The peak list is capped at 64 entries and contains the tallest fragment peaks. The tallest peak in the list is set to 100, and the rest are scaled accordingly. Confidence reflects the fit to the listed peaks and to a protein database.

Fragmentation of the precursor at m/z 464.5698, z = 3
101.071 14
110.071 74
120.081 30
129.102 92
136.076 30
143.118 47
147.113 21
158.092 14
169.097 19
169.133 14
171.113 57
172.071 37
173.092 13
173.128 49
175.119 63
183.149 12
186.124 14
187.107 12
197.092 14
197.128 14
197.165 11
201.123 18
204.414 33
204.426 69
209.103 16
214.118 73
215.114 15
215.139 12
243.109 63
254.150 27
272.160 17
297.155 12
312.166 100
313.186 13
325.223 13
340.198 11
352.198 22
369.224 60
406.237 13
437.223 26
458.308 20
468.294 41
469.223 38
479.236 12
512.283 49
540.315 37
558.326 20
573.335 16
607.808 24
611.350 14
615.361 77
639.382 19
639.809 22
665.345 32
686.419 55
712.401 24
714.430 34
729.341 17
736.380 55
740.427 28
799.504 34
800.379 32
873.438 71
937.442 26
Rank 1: LGNAVHAM[Oxidation]IMYR
Reliability: likely, 65%
Alternative assignments: LGNAVHAMIM[Oxidation]YR, long shot, 35%
Protein: Carnitine O-palmitoyltransferase 1, muscle isoform (Cpt1b, Q924X2) | Location: 274-285
Annotated peaks, assuming the first:
y1 175.12
y3 469.22
y5 729.34
y6 800.38
y7 937.44
y11(2+) 639.81
b2 171.11
y1-NH3 158.09
y5-CH4SO 665.35
y6-CH4SO 736.38
y7-CH4SO 873.44
y11-CH4SO(2+) 607.81
a2 143.12
int. GNA 243.11
imm H 110.07
imm Y 136.08

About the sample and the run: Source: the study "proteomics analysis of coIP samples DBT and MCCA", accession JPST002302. Organism: Mus musculus. Sample conditions: treatment: IgG control pull-down. Proteolysis: trypsin. Data were collected with HCD fragmentation on Q Exactive.